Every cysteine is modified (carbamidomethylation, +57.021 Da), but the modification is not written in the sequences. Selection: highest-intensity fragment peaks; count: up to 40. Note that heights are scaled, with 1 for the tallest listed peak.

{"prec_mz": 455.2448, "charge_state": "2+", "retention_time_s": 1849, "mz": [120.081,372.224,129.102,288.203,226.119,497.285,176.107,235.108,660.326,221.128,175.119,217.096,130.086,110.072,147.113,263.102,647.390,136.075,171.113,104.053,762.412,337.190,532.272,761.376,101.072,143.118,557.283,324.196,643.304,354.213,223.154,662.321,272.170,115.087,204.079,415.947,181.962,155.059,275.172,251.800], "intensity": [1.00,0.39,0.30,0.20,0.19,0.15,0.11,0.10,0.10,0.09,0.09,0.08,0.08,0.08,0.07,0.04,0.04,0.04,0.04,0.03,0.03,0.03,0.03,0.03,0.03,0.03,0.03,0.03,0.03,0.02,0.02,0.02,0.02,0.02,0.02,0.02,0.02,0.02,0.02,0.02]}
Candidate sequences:
  FDFKPQK | 98%
Elemental formula: C44H64N10O11
Error: -0.6 ppm
Share of listed intensity explained: 63%
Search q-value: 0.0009
Protein: Lipopolysaccharide-responsive and beige-like anchor protein (LRBA, P50851)
Protein positions: 292-298
Taxon: Homo sapiens
Precursor neutral mass: 908.475 Da
Fragment annotation: 101.072 is Imm-Q, 120.081 is Imm-F, 129.102 is y1-H2O, 130.086 is y1-NH3, 147.113 is y1, 226.119 is int PQ, 235.108 is a2, 263.102 is b2, 275.172 is y2, 324.196 is y5^2, 354.213 is y3-H2O, 372.224 is y3, 647.390 is y5, 762.412 is y6

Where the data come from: The sample originates from Homo sapiens. Biopsies homogenised in RIPA with inhibitors; pools of five per outcome separated by SDS-PAGE, lanes cut into horizontal slices, in-gel reduction, alkylation and trypsin digestion; nano-UHPLC-MS/MS on Q Exactive HF, label-free. The digest was prepared with trypsin. Spectra were acquired on Q Exactive HF.